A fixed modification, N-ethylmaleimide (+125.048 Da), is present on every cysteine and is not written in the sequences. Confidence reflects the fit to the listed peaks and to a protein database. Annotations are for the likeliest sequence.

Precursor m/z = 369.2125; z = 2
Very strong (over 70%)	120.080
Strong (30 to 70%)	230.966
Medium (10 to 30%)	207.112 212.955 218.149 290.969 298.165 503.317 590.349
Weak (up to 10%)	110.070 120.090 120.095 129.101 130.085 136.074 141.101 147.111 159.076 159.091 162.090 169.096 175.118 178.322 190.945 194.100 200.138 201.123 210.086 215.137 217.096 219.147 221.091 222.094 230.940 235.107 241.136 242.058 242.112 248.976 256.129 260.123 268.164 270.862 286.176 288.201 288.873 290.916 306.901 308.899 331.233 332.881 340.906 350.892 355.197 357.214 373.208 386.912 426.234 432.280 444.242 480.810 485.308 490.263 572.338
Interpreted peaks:
147.111  y1 +K
218.149  y2 +A
331.233  y3 +L
432.280  y4 +T
503.317  y5 +A
590.349  y6 +S
235.107  b2 +FS
129.101  y1-H2O
130.085  y1-NH3
200.138  y2-H2O
201.123  y2-NH3
485.308  y5-H2O
572.338  y6-H2O
217.096  b2-H2O
207.112  a2
159.076  int(SA)
215.137  int(TL)
242.112  int(SAT-H2O)
260.123  int(SAT)
268.164  int(ATL-H2O)
286.176  int(ATL)
357.214  int(ATLA)
373.208  int(SATL)
120.080  immonium F
First choice: FSATLAK
Confidence in the match: 99%
Formula: C34H56N8O10
Calculated monoisotopic mass: 736.4119 Da
Mass error: -2.0 ppm
Intensity explained: 58%
Cleavages seen: 6 of 6
Neutral mass: 736.410 Da
Specificity: one end was not made by the enzyme
Residues the ladder does not order: none

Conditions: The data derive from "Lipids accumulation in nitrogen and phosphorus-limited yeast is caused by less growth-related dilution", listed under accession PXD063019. The study's record names Yarrowia lipolytica and Rhodotorula toruloides. Recorded for this sample: strain: IFO0880; material: cells; method: label-free data-dependent acquisition, Orbitrap Fusion Lumos. The digestion used trypsin. Ions fragmented via HCD.